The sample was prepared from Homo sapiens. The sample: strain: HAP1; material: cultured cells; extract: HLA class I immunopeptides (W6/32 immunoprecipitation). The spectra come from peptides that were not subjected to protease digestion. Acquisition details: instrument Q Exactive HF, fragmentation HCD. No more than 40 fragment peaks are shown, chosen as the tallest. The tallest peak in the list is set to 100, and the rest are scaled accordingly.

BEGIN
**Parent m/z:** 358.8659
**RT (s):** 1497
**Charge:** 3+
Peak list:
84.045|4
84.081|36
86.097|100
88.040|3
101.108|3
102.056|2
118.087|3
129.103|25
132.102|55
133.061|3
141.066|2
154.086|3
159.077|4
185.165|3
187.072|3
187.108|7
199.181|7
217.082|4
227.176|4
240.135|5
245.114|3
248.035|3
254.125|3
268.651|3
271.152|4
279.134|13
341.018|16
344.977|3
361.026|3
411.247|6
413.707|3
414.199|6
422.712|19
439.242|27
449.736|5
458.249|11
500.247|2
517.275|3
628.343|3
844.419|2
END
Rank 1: KENQKTDVL, probability 0.99
Modified residues: none | Formula: C45H79N13O17 | Theoretical neutral mass: 1073.5717 Da | Share of listed intensity explained: 60% | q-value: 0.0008 | Organism: Homo sapiens | Observed mass: 1073.576 Da
Ion assignments: imm. E-H2O (84.05); imm. K-NH3 (84.08); imm. L/I (86.10); imm. D (88.04); a1 (101.11); imm. E (102.06); y1 (132.10); internal TD (217.08); b2-H2O (240.14); b7-H2O 2+ (413.71); b7-NH3 2+ (414.20); b7 2+ (422.71); b4 (500.25); b5 (628.34); b7 (844.42)